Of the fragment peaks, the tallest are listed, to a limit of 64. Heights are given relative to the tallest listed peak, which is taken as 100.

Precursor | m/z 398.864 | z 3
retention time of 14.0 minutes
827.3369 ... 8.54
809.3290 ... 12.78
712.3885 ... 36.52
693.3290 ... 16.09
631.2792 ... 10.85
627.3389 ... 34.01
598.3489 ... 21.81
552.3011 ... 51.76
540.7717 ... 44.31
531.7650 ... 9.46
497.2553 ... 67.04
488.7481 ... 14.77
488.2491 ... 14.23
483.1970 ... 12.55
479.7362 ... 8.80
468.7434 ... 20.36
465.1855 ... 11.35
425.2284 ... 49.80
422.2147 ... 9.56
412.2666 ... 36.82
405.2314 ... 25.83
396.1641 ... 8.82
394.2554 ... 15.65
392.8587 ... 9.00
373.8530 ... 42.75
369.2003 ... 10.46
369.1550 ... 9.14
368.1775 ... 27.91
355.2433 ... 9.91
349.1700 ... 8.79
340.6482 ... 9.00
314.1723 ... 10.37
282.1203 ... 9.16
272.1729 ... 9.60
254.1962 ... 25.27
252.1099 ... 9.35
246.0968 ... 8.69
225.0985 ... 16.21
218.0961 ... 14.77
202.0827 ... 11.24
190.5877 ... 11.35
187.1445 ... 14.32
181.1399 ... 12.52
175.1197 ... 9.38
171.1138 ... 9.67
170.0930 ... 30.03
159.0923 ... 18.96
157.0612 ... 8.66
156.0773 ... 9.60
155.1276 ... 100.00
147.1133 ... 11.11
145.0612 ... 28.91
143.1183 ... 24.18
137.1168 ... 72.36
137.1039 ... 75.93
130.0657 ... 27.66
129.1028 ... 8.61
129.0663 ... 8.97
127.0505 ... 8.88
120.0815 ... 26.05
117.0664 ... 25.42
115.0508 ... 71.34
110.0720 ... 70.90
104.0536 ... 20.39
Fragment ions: y1 +K(+8.01) at 155.1276 | y2 +V at 254.1962 | y3 +T at 355.2433 | y4 +G at 412.2666 | y5 +W at 598.3489 | y6 +N at 712.3885 | y7^2 +H at 425.2284 | y8^2 +S at 468.7434 | y9^2 +G at 497.2553 | y10^2 +S at 540.7717 | b2 +GG at 115.0508 | b3 +S at 202.0827 | b6 +GSH at 483.1970 | y1-H2O at 137.1168 | y4-H2O at 394.2554 | y9-H2O^2 at 488.2491 | y10-H2O^2 at 531.7650 | b6-H2O at 465.1855 | precursor-H2O^3 at 392.8587 | internal GS-CO at 117.0664 | internal GS-H2O at 127.0505 | internal GS at 145.0612 | internal SH at 225.0985 | internal HN at 252.1099 | internal GSH at 282.1203 | internal SGSH at 369.1550 | internal GSHN at 396.1641 | imm(H) at 110.0720 | imm(W) at 159.0923 | y9-H2O^2 M+1 at 488.7481
Sequence: GGSGSHNWGTVK(+8.01) (very high)
Elemental formula: C44[13C]6H75N15[15N]2O17 | Calculated monoisotopic mass: 1193.5669 Da | Intensity explained: 58% | Bond coverage: 10 of 11 | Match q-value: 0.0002 | Source protein: SERPINE1 mRNA-binding protein 1 (SERBP1, Q8NC51) | Location: 217-228 | Protein's organism: Homo sapiens | Neutral mass: 1193.570 Da | Residues whose order the peaks leave open: none

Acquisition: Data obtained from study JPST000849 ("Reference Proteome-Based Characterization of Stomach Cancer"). The sample was sourced from Homo sapiens. Experimental condition: strain: SNU-16; material: cells; health: stomach cancer; fraction: fraction 6. Proteolysis was carried out with trypsin. Instrument: Q Exactive; fragmentation: HCD.